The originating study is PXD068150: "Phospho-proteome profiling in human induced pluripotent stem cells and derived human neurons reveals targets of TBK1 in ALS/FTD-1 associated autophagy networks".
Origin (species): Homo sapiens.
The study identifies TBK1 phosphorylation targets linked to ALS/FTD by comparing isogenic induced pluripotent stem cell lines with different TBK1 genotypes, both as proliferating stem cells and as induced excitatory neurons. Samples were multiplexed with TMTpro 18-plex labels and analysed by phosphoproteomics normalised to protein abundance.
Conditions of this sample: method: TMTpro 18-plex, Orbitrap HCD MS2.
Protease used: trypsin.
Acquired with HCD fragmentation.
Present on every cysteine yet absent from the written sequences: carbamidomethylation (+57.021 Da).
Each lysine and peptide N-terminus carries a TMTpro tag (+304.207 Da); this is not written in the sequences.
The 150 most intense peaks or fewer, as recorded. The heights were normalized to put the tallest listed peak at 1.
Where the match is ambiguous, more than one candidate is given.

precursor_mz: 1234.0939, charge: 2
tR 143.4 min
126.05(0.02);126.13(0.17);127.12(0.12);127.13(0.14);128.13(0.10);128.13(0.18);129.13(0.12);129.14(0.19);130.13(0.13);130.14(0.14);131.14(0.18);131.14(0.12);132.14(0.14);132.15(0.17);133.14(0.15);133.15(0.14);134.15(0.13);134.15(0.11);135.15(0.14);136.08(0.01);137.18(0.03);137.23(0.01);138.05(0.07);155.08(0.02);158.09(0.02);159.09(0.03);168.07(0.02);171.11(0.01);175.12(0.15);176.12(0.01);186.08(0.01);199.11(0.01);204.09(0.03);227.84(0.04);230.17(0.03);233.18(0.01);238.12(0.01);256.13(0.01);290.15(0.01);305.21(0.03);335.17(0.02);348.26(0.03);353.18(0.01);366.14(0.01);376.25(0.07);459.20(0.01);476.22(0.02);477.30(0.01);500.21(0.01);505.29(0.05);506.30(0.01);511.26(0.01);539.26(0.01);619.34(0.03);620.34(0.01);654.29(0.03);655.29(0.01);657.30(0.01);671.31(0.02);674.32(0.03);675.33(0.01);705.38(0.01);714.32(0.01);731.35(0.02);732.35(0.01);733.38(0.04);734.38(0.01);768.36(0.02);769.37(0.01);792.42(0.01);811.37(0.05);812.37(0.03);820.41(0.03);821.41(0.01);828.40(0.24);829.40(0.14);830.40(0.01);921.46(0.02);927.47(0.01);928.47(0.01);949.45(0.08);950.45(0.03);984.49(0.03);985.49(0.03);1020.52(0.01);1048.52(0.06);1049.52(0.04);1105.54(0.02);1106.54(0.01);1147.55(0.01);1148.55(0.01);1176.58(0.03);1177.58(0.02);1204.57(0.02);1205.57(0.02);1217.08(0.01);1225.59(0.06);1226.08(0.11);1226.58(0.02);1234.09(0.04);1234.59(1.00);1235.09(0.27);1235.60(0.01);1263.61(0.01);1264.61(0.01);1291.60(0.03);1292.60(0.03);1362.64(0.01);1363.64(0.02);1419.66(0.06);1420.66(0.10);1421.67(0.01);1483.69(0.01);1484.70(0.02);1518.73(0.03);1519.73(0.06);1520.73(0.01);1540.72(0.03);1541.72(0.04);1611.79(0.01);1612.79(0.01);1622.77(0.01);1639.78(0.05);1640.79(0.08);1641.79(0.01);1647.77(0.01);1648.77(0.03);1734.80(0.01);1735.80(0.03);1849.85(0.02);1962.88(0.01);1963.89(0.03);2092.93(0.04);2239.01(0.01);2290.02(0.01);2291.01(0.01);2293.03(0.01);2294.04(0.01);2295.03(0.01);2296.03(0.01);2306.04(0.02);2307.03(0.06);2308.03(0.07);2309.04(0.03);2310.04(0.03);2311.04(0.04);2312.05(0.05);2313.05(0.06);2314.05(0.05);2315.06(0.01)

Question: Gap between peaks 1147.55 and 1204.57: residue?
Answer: Gap 57.02: glycine (G), residue mass 57.02.

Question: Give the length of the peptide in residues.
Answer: The peptide has 21 residues.

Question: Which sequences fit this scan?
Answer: AENNSEVGASGYGVPGPTWDR
Estimated probability: 0.99
Also possible: nothing close

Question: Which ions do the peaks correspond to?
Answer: tag reporter at 126.13; tag reporter at 127.12; tag reporter at 127.13; tag reporter at 128.13; tag reporter at 128.13; tag reporter at 129.13; tag reporter at 129.14; tag reporter at 130.13; tag reporter at 130.14; tag reporter at 131.14; tag reporter at 131.14; tag reporter at 132.14; tag reporter at 132.15; tag reporter at 133.14; tag reporter at 133.15; tag reporter at 134.15; tag reporter at 134.15; tag reporter at 135.15; imm. Y at 136.08; PG internal at 155.08; y1-NH3 at 158.09; imm. W at 159.09; PT-CO internal at 171.11; y1 at 175.12; y1 iso1 at 176.12; PT internal at 199.11; GPT-H2O internal at 238.12; GPT internal at 256.13; y2 at 290.15; cleaved tag at 305.21; a1 at 348.26; PGPT internal at 353.18; b1 at 376.25; y3-NH3 at 459.20; y3 at 476.22; a2 at 477.30; PTWD internal at 500.21; b2 at 505.29; b2 iso1 at 506.30; PGPTW internal at 539.26; b3 at 619.34; b3 iso1 at 620.34; PGPTWD internal at 654.29; PGPTWD internal iso1 at 655.29; y5-NH3 at 657.30; y5 at 674.32; y5 iso1 at 675.33; a4 at 705.38; y6-NH3 at 714.32; y6 at 731.35; y6 iso1 at 732.35; b4 at 733.38; b4 iso1 at 734.38; a5 at 792.42; y7-NH3 at 811.37; y7-NH3 iso1 at 812.37; b5 at 820.41; b5 iso1 at 821.41; y7 at 828.40; y7 iso1 at 829.40; y7 iso2 at 830.40; a6 at 921.46; y8 at 927.47; y8 iso1 at 928.47; b6 at 949.45; b6 iso1 at 950.45; y9 at 984.49; y9 iso1 at 985.49; a7 at 1020.52; b7 at 1048.52; b7 iso1 at 1049.52; b8 at 1105.54; b8 iso1 at 1106.54; y10 at 1147.55; y10 iso1 at 1148.55; b9 at 1176.58; b9 iso1 at 1177.58; y11 at 1204.57; y11 iso1 at 1205.57; prec-NH3^2 at 1225.59; prec-NH3^2 iso1 at 1226.08; prec-NH3^2 iso2 at 1226.58; prec^2 at 1234.09; b10 at 1263.61; b10 iso1 at 1264.61; y12 at 1291.60; y12 iso1 at 1292.60; y13 at 1362.64; y14 at 1419.66; y14 iso1 at 1420.66; y14 iso2 at 1421.67; b12 at 1483.69; b12 iso1 at 1484.70; y15 at 1518.73; b13 at 1540.72; b13 iso1 at 1541.72; a14 at 1611.79; a14 iso1 at 1612.79; b14-NH3 at 1622.77; b14 at 1639.78; b14 iso1 at 1640.79; b14 iso2 at 1641.79; y16 at 1647.77; y17 at 1734.80; y19 at 1962.88

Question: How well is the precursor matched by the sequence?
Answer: Using the theoretical m/z of 1234.0941, one obtains an error of -0.2 ppm.

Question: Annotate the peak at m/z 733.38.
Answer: For m/z 733.38, the assignment is b4: the first 4 residues (AENN), charge 1+.

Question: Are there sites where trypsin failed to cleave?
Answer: No missed cleavages.